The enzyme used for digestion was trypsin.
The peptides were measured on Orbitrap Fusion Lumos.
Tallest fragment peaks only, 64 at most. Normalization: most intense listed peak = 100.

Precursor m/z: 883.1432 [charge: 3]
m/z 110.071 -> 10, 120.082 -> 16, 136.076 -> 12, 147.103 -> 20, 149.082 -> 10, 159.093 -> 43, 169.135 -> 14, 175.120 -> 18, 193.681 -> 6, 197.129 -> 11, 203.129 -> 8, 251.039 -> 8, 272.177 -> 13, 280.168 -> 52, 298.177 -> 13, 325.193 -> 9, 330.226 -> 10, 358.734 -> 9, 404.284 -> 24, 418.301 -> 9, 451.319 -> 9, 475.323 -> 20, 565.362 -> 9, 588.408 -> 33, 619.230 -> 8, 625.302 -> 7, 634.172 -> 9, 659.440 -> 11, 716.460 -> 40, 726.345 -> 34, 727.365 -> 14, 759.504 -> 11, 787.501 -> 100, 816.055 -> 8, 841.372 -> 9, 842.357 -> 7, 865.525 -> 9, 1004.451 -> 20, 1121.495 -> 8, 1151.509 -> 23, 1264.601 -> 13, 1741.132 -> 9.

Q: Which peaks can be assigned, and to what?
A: 120.082 = immonium F, 136.076 = immonium Y, 159.093 = immonium W, 169.135 = int. PV-CO, 175.120 = y(1), 197.129 = int. PV, 280.168 = int. PVT-H2O, 298.177 = int. PVT, 404.284 = b(1), 475.323 = b(2), 588.408 = b(3), 625.302 = y(5), 659.440 = b(4), 716.460 = b(5), 726.345 = y(6), 759.504 = a(6), 787.501 = b(6), 841.372 = y(7), 1004.451 = y(8), 1151.509 = y(9), 1264.601 = y(10)

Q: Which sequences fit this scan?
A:
- (+304.21)-VAIAGAPVTLWIFYDTGYTER	0.99